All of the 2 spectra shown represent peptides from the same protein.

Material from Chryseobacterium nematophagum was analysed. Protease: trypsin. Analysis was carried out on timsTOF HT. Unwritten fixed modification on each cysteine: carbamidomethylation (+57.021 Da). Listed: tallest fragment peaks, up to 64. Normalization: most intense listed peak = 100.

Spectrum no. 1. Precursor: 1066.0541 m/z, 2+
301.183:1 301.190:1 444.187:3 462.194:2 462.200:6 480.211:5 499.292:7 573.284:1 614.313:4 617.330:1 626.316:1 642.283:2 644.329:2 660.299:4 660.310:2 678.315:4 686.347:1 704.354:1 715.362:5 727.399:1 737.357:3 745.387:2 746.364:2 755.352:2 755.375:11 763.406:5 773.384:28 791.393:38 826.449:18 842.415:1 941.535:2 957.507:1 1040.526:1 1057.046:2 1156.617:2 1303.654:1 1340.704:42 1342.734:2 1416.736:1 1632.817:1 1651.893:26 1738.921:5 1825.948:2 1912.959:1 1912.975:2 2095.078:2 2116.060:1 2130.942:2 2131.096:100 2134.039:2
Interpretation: AFSSSPTIPSSQLITDPTPGK - confident, 99%
Marked peaks:
y3	301.190
b5-H2O	462.200
b5	480.211
y5	499.292
y6	614.313
b7-H2O	660.299
b7	678.315
y7	715.362
y14++	727.399
b8-H2O	773.384
b8	791.393
y16++	826.449
y9	941.535
precursor-H2O++	1057.046
y11	1156.617
b13	1303.654
y13	1340.704
b14	1416.736
b16	1632.817
y16	1651.893
y17	1738.921
y18	1825.948
y19	1912.975
precursor	2131.096

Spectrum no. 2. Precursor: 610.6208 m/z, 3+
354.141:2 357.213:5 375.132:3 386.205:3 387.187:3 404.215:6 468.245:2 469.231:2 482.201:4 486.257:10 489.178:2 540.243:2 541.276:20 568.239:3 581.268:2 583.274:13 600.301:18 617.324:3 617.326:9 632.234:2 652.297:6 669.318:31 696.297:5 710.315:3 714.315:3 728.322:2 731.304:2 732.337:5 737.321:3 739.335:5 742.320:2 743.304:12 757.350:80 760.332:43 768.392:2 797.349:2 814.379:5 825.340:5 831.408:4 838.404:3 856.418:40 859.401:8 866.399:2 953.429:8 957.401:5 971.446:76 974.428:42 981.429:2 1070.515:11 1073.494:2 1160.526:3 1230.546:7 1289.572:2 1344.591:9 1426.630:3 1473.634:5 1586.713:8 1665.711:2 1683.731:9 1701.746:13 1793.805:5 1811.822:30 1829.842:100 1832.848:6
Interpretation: KDLENCVDVSEHQEK - confident, 99%
Marked peaks:
SEH internal	354.141
b3	357.213
CVD internal	375.132
y3-H2O	386.205
y3-NH3	387.187
y3	404.215
b4-H2O	468.245
b4-NH3	469.231
SEHQ internal	482.201
b4	486.257
NCVD internal	489.178
y4	541.276
b5-NH3	583.274
b5	600.301
y12-H2O++	728.322
a6	732.337
y12++	737.321
y6-H2O	739.335
b6-H2O	742.320
b6-NH3	743.304
y6	757.350
b6	760.332
a7	831.408
y7-H2O	838.404
y7	856.418
b7	859.401
y8-H2O	953.429
b8-NH3	957.401
y8	971.446
b8	974.428
y9	1070.515
b9	1073.494
b10	1160.526
y10	1230.546
b11	1289.572
y11	1344.591
b12	1426.630
y12	1473.634
y13	1586.713
b14-H2O	1665.711
b14	1683.731
y14	1701.746
precursor	1829.842

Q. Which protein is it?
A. Thiol-activated cytolysin (D1632_04110, A0A3M7LGC3).

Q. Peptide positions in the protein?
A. KDLENCVDVSEHQEK (62-76), AFSSSPTIPSSQLITDPTPGK (126-146).

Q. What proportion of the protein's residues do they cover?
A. A total of 36 of 535 residues (7%).